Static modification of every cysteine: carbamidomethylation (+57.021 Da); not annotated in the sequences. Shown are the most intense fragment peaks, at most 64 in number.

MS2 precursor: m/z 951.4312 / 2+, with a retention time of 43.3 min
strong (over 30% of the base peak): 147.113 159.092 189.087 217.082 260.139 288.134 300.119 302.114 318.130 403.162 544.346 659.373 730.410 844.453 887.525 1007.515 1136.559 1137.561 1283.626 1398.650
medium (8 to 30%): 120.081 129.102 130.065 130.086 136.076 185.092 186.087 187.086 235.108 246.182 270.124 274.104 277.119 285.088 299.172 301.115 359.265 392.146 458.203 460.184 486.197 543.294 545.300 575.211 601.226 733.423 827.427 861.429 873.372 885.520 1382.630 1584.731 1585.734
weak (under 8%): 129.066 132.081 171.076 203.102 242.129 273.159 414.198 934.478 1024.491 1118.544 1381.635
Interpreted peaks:
120.08  imm F
129.10  y1-H2O
130.09  y1-NH3
136.08  imm Y
147.11  y1
159.09  imm W
186.09  int. NA
189.09  a2
217.08  b2
246.18  y2
260.14  int. TW-CO
270.12  int. TW-H2O
277.12  int. FE
288.13  int. TW
299.17  int. GQL
300.12  b3-H2O
301.12  int. NAD
302.11  int. WD
318.13  b3
359.27  y3
392.15  int. DFE
403.16  int. TWD
414.20  int. DGQL
486.20  b4-H2O
544.35  y5
601.23  b5-H2O
659.37  y6
730.41  y7
827.43  y8-NH3
844.45  y8
1007.52  y9
1118.54  y10-H2O
1136.56  y10
1137.56  y10+i
1283.63  y11
1381.64  y12-NH3
1382.63  y12-NH3+i
1398.65  y12
1584.73  y13
1585.73  y13+i
Call: SETWDFEYNADGQLVK - 99%
Modified residues: none | Precursor mass error: -0.0 ppm | Explained intensity: 80% | Bonds covered: 13 of 15 | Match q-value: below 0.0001 | Residues the ladder does not order: S1-E2, G12-Q13

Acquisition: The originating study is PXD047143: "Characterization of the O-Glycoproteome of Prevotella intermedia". Biological source: Prevotella intermedia ATCC 25611 = DSM 20706. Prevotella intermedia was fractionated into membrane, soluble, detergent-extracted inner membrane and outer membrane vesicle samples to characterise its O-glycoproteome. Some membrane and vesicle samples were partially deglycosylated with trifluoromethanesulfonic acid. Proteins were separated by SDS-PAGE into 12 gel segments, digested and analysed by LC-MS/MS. The sample: strain: ATCC 25611. Peptides were produced with trypsin as the protease. Note that the instrument was Orbitrap Fusion Lumos.